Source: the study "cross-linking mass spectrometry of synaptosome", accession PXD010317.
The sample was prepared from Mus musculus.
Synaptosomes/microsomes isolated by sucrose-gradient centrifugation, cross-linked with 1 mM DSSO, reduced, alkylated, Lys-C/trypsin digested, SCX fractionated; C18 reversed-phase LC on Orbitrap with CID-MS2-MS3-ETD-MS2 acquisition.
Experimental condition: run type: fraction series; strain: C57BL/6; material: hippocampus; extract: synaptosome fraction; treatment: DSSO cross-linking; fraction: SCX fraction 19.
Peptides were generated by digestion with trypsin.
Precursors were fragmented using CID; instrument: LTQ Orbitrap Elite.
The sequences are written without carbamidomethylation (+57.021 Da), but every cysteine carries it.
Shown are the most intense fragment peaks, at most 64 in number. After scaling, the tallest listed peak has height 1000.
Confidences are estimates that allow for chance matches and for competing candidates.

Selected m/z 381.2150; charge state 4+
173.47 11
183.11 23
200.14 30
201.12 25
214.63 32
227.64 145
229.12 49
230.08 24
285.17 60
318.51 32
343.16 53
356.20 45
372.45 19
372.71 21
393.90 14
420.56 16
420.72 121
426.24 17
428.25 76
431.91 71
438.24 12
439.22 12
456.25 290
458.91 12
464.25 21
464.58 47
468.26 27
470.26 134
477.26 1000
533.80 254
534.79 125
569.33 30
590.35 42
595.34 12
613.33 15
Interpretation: LDNILLDRDGHIK (prob. 99%)
PTMs: none | Molecular formula: C66H112N20O21 | Error: -0.1 ppm | Matched intensity: 88% | Species: Mus musculus
Peak identities:
477.26  y8(2+)
456.25  b4
533.80  y9(2+)
227.64  y4(2+)
470.26  y12(3+)
534.79  b9(2+)
420.72  y7(2+)
428.25  a4
431.91  y11(3+)
343.16  b3
229.12  b2
356.20  y9(3+)
590.35  y10(2+)
318.51  y8(3+)
569.33  b5
468.26  y8-18(2+)
201.12  a2
230.08  internal DN
393.90  y10(3+)
439.22  b4-17
438.24  b4-18